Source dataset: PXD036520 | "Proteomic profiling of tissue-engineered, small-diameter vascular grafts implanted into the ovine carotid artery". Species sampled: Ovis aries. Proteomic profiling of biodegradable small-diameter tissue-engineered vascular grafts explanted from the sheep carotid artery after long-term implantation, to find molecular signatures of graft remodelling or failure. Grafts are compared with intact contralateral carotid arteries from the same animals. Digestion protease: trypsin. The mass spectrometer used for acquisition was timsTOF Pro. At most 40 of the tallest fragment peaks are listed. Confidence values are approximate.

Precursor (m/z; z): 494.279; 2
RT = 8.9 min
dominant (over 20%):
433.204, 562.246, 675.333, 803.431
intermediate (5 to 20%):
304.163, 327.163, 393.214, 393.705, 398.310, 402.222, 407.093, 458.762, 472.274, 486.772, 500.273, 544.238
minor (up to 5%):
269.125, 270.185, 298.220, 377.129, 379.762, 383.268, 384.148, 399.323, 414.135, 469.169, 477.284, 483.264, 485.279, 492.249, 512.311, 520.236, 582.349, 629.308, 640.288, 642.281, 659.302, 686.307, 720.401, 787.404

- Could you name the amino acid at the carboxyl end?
  Arginine (R).

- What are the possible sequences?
  ALKLEEER
How sure: almost certain, 99%

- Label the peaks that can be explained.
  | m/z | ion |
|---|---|
| 304.163 | y2 |
| 393.214 | y6-H2O++ |
| 393.705 | y6-NH3++ |
| 402.222 | y6++ |
| 433.204 | y3 |
| 458.762 | y7++ |
| 485.279 | precursor-H2O++ |
| 500.273 | int(KLEE) |
| 544.238 | y4-H2O |
| 562.246 | y4 |
| 675.333 | y5 |
| 803.431 | y6 |